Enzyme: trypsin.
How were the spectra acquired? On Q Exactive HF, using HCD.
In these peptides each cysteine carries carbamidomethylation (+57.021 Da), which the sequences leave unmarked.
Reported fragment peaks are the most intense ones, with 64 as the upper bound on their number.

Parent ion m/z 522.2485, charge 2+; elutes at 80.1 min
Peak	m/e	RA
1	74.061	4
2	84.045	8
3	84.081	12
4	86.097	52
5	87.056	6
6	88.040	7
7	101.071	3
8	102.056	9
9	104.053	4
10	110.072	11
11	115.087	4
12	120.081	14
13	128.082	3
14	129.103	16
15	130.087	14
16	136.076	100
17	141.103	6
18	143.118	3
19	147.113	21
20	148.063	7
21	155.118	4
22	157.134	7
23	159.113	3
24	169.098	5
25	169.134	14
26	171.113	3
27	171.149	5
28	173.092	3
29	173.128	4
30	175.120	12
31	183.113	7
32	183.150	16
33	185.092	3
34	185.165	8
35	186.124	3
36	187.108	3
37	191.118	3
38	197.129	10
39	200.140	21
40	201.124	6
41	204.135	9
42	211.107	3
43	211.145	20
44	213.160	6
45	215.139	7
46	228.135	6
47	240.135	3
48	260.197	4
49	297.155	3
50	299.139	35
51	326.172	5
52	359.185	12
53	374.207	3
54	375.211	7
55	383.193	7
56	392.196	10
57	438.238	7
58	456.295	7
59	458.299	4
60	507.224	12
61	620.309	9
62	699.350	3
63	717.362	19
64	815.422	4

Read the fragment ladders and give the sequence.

The uncharged mass of the precursor at m/z 522.2485 (2+) is 1042.482 Da.

y series, read from the C-terminus, beginning at water plus a proton (19.018):
y1 147.113: +128.095 = K
y2 204.135: +57.022 = G
y4 392.196: +188.061 = a gap that fits G + M, or S + T (order open)
y5 507.224: +115.028 = D
y6 620.309: +113.085 = L/I
y7 717.362: +97.053 = P
Intact peptide (MH+) less the final y ion: 326.13 = a mass that would fit Y + Y

So far the sequence reads {326.13}PLD{188.061}GK, with masses in place of the unread parts. L stands for leucine or isoleucine, which have the same mass.

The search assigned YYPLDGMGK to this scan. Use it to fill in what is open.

326.13 = YY (calculated 326.127)
188.061 = GM (calculated 188.062)
The whole peptide comes to 1042.479 Da, against 1042.482 measured.

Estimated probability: 99%
Interpreted peaks:
84.081	Imm-K-NH3
86.097	Imm-L/I
88.040	Imm-D
104.053	Imm-M
129.103	y1-H2O+
130.087	y1-NH3+
136.076	Imm-Y
147.113	y1+
183.150	int(PL-CO)
186.124	y2-H2O+
187.108	y2-NH3+
204.135	y2+
211.145	int(PL)
299.139	a2+
326.172	int(PLD)
359.185	y7++
374.207	int(YPL)
383.193	int(PLDG)
392.196	y4+
507.224	y5+
620.309	y6+
699.350	y7-H2O+
717.362	y7+